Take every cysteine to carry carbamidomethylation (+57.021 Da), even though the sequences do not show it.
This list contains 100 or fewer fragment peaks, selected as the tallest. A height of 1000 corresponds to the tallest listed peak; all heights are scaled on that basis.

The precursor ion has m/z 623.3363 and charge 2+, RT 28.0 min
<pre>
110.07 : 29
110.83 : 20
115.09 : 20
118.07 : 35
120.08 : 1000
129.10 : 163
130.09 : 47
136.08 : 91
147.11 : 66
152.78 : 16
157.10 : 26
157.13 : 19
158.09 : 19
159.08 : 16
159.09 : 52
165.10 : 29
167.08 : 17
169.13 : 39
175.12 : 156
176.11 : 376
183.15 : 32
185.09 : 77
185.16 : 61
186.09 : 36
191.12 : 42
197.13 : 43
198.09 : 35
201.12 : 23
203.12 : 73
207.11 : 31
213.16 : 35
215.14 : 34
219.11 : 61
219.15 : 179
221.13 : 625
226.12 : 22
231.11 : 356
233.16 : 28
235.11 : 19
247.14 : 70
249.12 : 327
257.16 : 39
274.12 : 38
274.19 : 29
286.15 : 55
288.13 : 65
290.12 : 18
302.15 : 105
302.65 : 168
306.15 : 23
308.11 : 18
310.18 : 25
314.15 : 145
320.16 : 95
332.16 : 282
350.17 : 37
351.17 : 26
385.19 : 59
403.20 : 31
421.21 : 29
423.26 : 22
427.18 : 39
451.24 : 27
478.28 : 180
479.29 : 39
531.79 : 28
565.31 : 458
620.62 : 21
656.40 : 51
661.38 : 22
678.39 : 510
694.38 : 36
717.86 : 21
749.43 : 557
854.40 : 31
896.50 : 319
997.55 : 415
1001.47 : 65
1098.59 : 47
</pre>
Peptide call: FTTFALSGFVR [firm]
PTMs: none | Theoretical neutral mass: 1244.6554 Da | Intensity explained: 69% | Backbone bonds with an ion: 9 of 10 | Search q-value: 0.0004
Ion assignments:
175.12,y(1)
274.19,y(2)
478.28,y(4)
565.31,y(5)
678.39,y(6)
749.43,y(7)
896.50,y(8)
997.55,y(9)
1098.59,y(10)
249.12,b(2)
350.17,b(3)
158.09,y(1)-NH3
257.16,y(2)-NH3
231.11,b(2)-H2O
332.16,b(3)-H2O
221.13,a(2)
191.12,internal-FA-CO
201.12,internal-LS
219.11,internal-FA
219.15,internal-FV-CO
247.14,internal-FV
302.15,internal-TFA-H2O
320.16,internal-TFA
421.21,internal-TTFA
120.08,immonium F

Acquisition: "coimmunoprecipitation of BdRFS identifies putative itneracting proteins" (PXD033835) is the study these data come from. organism=Brachypodium distachyon. Sample details: material: leaf; health: healthy; extract: co-immunoprecipitation eluate, in-gel trypsin digest. Proteins were proteolysed with trypsin. Acquisition details: instrument Q Exactive HF, fragmentation HCD.